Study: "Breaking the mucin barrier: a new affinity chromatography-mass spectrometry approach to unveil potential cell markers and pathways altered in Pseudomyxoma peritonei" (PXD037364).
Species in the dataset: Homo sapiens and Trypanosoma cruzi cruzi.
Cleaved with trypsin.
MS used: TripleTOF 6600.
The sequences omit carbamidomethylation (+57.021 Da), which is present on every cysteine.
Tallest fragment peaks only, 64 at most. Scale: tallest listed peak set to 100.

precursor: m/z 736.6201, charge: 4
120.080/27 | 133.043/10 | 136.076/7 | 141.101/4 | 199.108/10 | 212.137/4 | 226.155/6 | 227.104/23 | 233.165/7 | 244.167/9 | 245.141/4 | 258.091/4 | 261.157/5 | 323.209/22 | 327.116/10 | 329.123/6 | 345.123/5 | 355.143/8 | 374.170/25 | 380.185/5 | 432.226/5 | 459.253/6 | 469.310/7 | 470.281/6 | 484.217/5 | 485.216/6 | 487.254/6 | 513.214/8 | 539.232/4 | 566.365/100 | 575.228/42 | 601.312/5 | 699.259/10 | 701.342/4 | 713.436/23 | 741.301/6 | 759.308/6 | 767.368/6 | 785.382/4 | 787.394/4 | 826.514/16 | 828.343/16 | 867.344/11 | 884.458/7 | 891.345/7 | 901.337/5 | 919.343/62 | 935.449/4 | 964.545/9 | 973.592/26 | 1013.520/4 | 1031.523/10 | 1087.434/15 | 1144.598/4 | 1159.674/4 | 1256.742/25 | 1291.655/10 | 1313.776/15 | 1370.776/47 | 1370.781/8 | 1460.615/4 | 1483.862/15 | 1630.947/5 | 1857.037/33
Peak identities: 244.167 (y2 +PK), 469.310 (y4 +PK), 566.365 (y5 +P), 713.436 (y6 +F), 826.514 (y7 +L), 973.592 (y8 +F), 1159.674 (y10 +SV), 1256.742 (y11 +P), 1313.776 (y12 +G), 1370.781 (y13 +G), 1483.862 (y14 +L), 1630.947 (y15 +F), 1857.037 (y17 +PE), 964.545 (y18²⁺ +A), 575.228 (b5), 759.308 (b7 +PS), 919.343 (b8 +C), 1087.434 (b10 +PA), 1460.615 (b13 +PEF), 226.155 (y2-H2O), 741.301 (b7-H2O), 901.337 (b8-H2O), 891.345 (a8), 199.108 (internal PE-CO), 227.104 (internal PE), 258.091 (internal PC), 323.209 (internal PPK), 345.123 (internal CPS), 355.143 (internal PPC), 374.170 (internal PEF), 487.254 (internal PEFL), 513.214 (internal PSCPA), 539.232 (internal PPCPS), 699.259 (internal PPCPSC), 120.080 (imm. F), 133.043 (imm. C(cam)), 136.076 (imm. Y)
Ranking:
* YGPPCPSCPAPEFLGGPSVFLFPPKPK (0.99)
Molecular formula: C140H203N31O35S2
Precursor mass error: +0.5 ppm
Explained intensity: 75%
Bonds covered: 17 of 26
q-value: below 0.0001
Protein match: Immunoglobulin heavy constant gamma 4 (IGHG4, P01861)
Measured neutral mass: 2942.451 Da